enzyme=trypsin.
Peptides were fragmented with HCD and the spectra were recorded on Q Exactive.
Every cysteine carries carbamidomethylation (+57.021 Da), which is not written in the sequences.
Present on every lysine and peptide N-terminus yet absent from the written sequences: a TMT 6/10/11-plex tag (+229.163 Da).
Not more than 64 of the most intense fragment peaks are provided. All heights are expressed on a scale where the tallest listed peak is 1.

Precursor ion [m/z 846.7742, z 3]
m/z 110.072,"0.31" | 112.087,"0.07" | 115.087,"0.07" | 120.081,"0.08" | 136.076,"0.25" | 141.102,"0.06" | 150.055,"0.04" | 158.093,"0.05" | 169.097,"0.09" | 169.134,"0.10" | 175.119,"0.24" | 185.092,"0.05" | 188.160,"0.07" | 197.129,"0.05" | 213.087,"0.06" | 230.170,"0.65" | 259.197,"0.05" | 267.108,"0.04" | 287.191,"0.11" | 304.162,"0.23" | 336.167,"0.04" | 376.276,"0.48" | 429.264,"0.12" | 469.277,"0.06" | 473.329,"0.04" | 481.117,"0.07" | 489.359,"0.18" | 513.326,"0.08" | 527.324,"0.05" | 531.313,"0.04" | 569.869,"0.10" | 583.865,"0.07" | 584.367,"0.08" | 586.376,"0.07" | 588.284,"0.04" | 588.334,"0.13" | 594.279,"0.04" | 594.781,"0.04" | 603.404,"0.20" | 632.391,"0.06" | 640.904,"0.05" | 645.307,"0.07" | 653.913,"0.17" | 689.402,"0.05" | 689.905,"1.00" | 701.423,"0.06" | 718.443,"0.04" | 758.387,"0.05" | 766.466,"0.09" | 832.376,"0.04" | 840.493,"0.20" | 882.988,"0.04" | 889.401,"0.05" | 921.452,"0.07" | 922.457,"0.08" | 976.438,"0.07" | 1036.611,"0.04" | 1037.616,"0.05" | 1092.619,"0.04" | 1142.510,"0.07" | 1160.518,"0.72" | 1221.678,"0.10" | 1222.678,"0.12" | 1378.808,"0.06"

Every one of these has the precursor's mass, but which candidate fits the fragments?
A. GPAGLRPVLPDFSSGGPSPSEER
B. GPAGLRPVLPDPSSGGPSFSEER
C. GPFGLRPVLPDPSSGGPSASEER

C. Matched b and y ions: 3 for A, 3 for B and 16 for C.

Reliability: 0.99
Interpreted peaks:
| m/z | ion |
|---|---|
| 112.087 | R-NH3 immonium |
| 120.081 | F immonium |
| 158.093 | y(1)-NH3 |
| 169.134 | int PV-CO |
| 175.119 | y(1) |
| 185.092 | int PS |
| 197.129 | int PV |
| 213.087 | int PD |
| 230.170 | cleaved tag |
| 259.197 | a(1) |
| 287.191 | b(1) |
| 304.162 | y(2) |
| 429.264 | b(6)(2+) |
| 469.277 | b(7)-NH3(2+) |
| 527.324 | b(8)(2+) |
| 531.313 | b(3) |
| 583.865 | b(9)(2+) |
| 584.367 | b(9)(2+)+i |
| 588.334 | b(4) |
| 632.391 | b(10)(2+) |
| 689.905 | b(11)(2+) |
| 701.423 | b(5) |
| 832.376 | y(8) |
| 840.493 | b(6)-NH3 |
| 889.401 | y(9) |
| 976.438 | y(10) |
| 1036.611 | b(8)-NH3 |
| 1037.616 | b(8)-NH3+i |
| 1142.510 | y(12)-H2O |
| 1160.518 | y(12) |
| 1378.808 | b(11) |